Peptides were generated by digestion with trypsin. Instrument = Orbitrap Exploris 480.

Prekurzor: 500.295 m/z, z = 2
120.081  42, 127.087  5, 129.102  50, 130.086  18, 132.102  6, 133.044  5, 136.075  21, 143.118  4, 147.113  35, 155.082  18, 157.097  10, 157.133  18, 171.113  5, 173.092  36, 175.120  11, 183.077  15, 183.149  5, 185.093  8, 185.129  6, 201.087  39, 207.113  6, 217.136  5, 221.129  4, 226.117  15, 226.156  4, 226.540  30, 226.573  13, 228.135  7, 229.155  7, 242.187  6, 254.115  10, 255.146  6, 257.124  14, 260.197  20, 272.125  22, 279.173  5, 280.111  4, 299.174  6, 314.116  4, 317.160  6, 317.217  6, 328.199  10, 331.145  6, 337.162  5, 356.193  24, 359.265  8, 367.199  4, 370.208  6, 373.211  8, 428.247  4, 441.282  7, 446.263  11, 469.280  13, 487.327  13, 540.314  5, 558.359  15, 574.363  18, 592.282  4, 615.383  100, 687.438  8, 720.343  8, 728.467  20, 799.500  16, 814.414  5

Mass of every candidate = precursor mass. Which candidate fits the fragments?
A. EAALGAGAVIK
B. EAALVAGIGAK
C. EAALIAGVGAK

EAALGAGAVIK (A).

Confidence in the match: 0.99
Identified fragments: 129.102 is y1-18, 130.086 is y1-17, 143.118 is int. LG-28, 147.113 is y1, 157.133 is int. AL-28, 171.113 is int. LG, 173.092 is a2, 183.077 is b2-18, 185.129 is int. AL, 201.087 is b2, 228.135 is int. GAV, 242.187 is y2-18, 254.115 is b3-18, 257.124 is int. GAGA, 260.197 is y2, 272.125 is b3, 299.174 is int. LGAG, 359.265 is y3, 367.199 is b4-18, 487.327 is y5, 558.359 is y6, 615.383 is y7, 728.467 is y8, 799.500 is y9